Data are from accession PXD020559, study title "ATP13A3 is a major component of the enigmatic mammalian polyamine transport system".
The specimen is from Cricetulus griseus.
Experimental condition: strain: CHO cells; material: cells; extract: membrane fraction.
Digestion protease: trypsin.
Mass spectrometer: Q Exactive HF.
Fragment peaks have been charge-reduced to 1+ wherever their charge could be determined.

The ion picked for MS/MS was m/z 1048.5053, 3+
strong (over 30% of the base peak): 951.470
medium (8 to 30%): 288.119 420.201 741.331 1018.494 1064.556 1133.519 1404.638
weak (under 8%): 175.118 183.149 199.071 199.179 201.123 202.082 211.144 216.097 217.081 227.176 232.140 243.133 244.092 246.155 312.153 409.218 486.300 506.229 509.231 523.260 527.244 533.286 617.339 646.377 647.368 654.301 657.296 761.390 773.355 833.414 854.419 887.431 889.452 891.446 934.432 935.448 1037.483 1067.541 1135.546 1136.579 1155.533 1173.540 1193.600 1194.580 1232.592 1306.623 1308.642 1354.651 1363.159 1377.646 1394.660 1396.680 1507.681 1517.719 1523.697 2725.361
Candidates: {"SEAMNGNLQNILSLLESNELPLSMNSFR plus a sodium ion in place of a proton (+21.982 Da), site not determined": 0.90}
Species: Cricetulus griseus
Fragment annotation: {"y1": 175.118, "int. LP-CO": 183.149, "b2-H2O": 199.071, "int. IL-CO": 199.179, "int. LS": 201.123, "int. SN": 202.082, "int. LP": 211.144, "int. NE-CO": 216.097, "b2": 217.081, "int. IL": 227.176, "int. EL": 243.133, "int. NE": 244.092, "b3": 288.119, "y3": 409.218, "y4-NH3": 506.229, "y4": 523.260, "y5": 654.301, "y6": 741.331, "y13^2+": 773.355, "y7": 854.419, "y8-NH3": 934.432, "y8": 951.470, "y9": 1064.556, "y10": 1193.600, "b13-H2O": 1354.651, "y24^2+": 1363.159, "y12-NH3": 1377.646, "y12": 1394.660, "y24": 2725.361}